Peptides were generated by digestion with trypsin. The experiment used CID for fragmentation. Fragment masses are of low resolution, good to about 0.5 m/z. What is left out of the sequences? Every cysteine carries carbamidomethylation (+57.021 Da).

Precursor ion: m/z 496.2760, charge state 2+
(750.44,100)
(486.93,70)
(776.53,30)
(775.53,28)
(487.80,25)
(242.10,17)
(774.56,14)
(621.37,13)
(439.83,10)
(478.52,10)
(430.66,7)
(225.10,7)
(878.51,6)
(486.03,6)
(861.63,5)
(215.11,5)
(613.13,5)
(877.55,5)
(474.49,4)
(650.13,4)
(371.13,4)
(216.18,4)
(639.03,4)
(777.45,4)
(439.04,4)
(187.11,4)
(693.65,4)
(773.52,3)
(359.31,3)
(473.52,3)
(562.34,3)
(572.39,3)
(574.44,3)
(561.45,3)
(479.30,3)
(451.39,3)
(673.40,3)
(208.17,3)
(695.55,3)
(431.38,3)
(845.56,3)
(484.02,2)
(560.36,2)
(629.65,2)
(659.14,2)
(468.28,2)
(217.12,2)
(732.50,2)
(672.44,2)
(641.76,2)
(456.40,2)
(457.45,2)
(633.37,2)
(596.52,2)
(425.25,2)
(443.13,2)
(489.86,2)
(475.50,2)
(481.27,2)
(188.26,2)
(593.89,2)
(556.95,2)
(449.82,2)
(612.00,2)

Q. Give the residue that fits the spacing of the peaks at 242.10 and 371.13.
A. Gap 129.03: glutamate (E), residue mass 129.04.

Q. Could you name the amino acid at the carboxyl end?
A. Lysine (K)

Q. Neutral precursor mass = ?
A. 990.537 Da, obtained as 2 × (m/z − 1.00728).

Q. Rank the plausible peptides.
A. LQEFDIVK (firm, 99%)

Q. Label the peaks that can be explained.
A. b2-NH3+ (225.10); b2+ (242.10); y3+ (359.31); b3+ (371.13); y7++ (439.83); y4-H2O+ (456.40); parent-H2O++ (486.93); y5+ (621.37); b5+ (633.37); y6-H2O+ (732.50); y6+ (750.44); b7+ (845.56); y7+ (878.51)

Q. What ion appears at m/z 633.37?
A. m/z 633.37 = b5+; the first 5 residues (LQEFD), charge 1+.

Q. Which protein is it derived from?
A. HTH-type transcriptional regulator (NWMN_2511, A0A0H3KAS2), residues 71 to 78.

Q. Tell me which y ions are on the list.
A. y3, y5, y6 and y7.